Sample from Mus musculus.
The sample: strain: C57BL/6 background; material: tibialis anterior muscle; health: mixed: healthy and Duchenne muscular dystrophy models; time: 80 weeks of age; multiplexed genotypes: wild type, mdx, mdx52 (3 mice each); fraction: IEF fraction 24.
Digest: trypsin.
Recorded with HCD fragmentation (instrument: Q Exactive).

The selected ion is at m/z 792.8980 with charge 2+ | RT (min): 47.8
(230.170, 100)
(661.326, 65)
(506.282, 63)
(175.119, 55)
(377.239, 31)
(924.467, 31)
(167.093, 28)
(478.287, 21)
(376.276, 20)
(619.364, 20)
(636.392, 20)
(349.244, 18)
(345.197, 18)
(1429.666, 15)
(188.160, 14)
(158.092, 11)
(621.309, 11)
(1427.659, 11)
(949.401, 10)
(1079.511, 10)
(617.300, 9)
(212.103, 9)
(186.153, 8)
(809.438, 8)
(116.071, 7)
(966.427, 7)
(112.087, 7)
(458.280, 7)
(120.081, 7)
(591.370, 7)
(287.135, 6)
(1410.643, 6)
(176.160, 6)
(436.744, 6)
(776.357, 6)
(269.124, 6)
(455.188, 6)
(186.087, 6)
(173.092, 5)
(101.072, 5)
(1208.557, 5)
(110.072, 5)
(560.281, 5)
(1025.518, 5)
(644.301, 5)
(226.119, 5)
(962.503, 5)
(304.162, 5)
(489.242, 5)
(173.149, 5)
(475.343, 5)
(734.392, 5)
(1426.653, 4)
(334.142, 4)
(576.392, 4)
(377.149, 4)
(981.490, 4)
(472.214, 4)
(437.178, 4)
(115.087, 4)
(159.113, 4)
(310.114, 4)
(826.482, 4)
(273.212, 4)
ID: (tmt)-FEIW(kyn)DTAGQER
P(correct): 90%
Mods: a TMT 6/10/11-plex tag on the N-terminus and oxidation to kynurenine on W4
Theoretical neutral mass: 1583.7783 Da
Precursor mass error: +2.0 ppm
Matched intensity: 66%
Cleavages seen: 9 of 10
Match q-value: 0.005
Order not shown by the fragments: G8-Q9
Ions assigned: Imm-Q at 101.072 | Imm-R-NH3 at 112.087 | Imm-F at 120.081 | y1-NH3 at 158.092 | TA internal at 173.092 | y1 at 175.119 | GQ internal at 186.087 | tag ion at 230.170 | y2-NH3 at 287.135 | y2 at 304.162 | a1 at 349.244 | b1 at 377.239 | y4-NH3 at 472.214 | a2 at 478.287 | y4 at 489.242 | b2 at 506.282 | y5 at 560.281 | a3 at 591.370 | b3 at 619.364 | y6-NH3 at 644.301 | y6 at 661.326 | y7 at 776.357 | b4 at 809.438 | b5 at 924.467 | y8-NH3 at 949.401 | y8 at 966.427 | b6 at 1025.518 | y9 at 1079.511 | y10 at 1208.557